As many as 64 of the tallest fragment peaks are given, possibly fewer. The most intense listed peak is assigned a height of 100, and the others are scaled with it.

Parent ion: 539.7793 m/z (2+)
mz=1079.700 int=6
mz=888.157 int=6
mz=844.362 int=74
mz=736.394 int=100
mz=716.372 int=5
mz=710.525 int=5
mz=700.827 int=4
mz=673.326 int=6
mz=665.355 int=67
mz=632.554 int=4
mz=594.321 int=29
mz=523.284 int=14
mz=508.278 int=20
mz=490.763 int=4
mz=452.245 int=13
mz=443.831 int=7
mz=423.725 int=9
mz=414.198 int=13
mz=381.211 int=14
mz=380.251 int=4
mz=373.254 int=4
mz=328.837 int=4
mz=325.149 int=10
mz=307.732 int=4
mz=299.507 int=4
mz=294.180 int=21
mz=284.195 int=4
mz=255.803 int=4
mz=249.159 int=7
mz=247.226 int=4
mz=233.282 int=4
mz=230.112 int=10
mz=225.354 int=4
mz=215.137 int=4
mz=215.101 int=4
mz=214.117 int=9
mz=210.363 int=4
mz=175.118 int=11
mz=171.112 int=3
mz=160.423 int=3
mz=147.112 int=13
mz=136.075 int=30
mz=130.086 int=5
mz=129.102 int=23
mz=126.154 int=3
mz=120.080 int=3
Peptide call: [+42.0106]-ATQAAAAASFK, near certain
Modified residues: acetylation on the N-terminus; Formula: C47H75N13O16; Calculated monoisotopic mass: 1077.5455 Da; Intensity explained: 59%; Bond coverage: 9 of 10; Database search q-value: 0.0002; Observed mass: 1077.544 Da; Order not shown by the fragments: A1-T2
Identified fragments: [(147.11, "y1"), (294.18, "y2"), (381.21, "y3"), (452.25, "y4"), (523.28, "y5"), (594.32, "y6"), (665.36, "y7"), (736.39, "y8"), (215.10, "b2"), (414.20, "b4"), (129.10, "y1-H2O"), (130.09, "y1-NH3"), (423.73, "y9-H2O++"), (325.15, "b3-H2O"), (214.12, "int(AAA)"), (230.11, "int(TQ)"), (120.08, "imm. F")]

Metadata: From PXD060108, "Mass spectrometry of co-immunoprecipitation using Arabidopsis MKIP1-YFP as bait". Taxon: Arabidopsis thaliana. Recorded for this sample: strain: Col-0; extract: anti-YFP co-immunoprecipitate. Enzyme: trypsin. These spectra were measured on Q Exactive. Fragment peaks have been charge-reduced to 1+ wherever their charge could be determined.